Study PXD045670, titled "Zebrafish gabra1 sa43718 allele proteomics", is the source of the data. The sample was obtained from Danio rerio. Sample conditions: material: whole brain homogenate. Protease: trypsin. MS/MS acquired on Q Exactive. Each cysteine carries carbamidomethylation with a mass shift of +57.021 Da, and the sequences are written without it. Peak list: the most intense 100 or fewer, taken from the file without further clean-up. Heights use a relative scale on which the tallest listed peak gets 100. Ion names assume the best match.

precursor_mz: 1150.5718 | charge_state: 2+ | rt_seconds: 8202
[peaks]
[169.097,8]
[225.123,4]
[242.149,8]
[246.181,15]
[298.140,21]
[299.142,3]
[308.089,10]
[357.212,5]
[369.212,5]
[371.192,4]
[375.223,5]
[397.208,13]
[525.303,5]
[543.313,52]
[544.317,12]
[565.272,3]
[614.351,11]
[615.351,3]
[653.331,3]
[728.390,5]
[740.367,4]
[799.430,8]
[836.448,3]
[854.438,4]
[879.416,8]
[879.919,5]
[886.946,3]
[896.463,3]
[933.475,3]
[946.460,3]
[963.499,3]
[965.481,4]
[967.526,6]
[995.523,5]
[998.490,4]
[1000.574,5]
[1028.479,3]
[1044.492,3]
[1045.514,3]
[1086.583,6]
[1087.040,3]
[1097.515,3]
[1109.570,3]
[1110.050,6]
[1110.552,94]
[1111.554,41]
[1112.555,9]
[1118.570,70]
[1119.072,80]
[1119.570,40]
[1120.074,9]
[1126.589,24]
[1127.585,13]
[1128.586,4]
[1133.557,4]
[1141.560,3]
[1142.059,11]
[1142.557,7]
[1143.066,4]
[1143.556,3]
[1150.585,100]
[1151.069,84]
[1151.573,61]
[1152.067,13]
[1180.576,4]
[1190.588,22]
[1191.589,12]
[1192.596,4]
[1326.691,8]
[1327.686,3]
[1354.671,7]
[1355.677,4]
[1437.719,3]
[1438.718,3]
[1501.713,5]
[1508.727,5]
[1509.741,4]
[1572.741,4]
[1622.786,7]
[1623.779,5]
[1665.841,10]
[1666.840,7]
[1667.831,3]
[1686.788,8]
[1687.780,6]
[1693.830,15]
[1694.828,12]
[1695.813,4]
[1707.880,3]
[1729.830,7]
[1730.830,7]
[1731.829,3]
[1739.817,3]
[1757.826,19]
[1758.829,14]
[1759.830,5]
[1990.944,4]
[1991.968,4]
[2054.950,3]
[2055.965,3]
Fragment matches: 169.097 int. AP | 225.123 b(2)-NH3+ | 242.149 b(2)+ | 246.181 y(2)+ | 298.140 int. PAE | 299.142 int. PAE iso1 | 357.212 y(3)-H2O+ | 371.192 b(3)+ | 375.223 y(3)+ | 397.208 int. PAEV | 525.303 y(5)-H2O+ | 543.313 y(5)+ | 544.317 y(5)+ iso1 | 614.351 y(6)+ | 615.351 y(6)+ iso1 | 728.390 y(7)+ | 740.367 b(7)+ | 799.430 y(8)+ | 879.416 b(16)++ | 879.919 b(16)++ iso1 | 896.463 b(8)+ | 933.475 y(18)-CH4SO++ | 946.460 y(9)+ | 965.481 y(18)++ | 967.526 a(9)+ | 995.523 b(9)+ | 1110.552 b(10)+ | 1111.554 b(10)+ iso1 | 1112.555 b(10)+ iso2 | 1118.570 prec-CH4SO++ | 1119.072 prec-CH4SO++ iso1 | 1119.570 prec-CH4SO++ iso2 | 1120.074 prec-CH4SO++ iso3 | 1126.589 y(11)-CH4SO+ | 1127.585 y(11)-CH4SO+ iso1 | 1128.586 y(11)-CH4SO+ iso2 | 1141.560 prec-H2O++ | 1142.059 prec-NH3++ | 1142.557 prec-NH3++ iso1 | 1143.066 prec-NH3++ iso2 | 1190.588 y(11)+ | 1191.589 y(11)+ iso1 | 1192.596 y(11)+ iso2 | 1354.671 b(12)+ | 1355.677 b(12)+ iso1 | 1437.719 b(13)-CH4SO+ | 1438.718 b(13)-CH4SO+ iso1 | 1501.713 b(13)+ | 1572.741 b(14)+ | 1622.786 b(15)-CH4SO+ | 1623.779 b(15)-CH4SO+ iso1 | 1686.788 b(15)+ | 1687.780 b(15)+ iso1 | 1693.830 b(16)-CH4SO+ | 1694.828 b(16)-CH4SO+ iso1 | 1707.880 y(16)-CH4SO+ | 1729.830 a(16)+ | 1730.830 a(16)+ iso1 | 1731.829 a(16)+ iso2 | 1739.817 b(16)-H2O+ | 1757.826 b(16)+ | 1758.829 b(16)+ iso1 | 1759.830 b(16)+ iso2 | 2054.950 b(19)+ | 2055.965 b(19)+ iso1
Top hit: LQESAPNRVDPFM(ox)ANAPAEVK
Certainty: 0.99
Runners-up: none in contention
Formula: C99H158N28O33S
Calculated monoisotopic mass: 2299.1267 Da
Precursor mass error: +1.0 ppm
Share of listed intensity explained: 68%
Backbone bonds with an ion: 13 of 20
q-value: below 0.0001
Protein: Translationally-controlled tumor protein homolog (tpt1, Q9DGK4)
Protein positions: 102-122
Protein's organism: Danio rerio
Observed mass: 2299.129 Da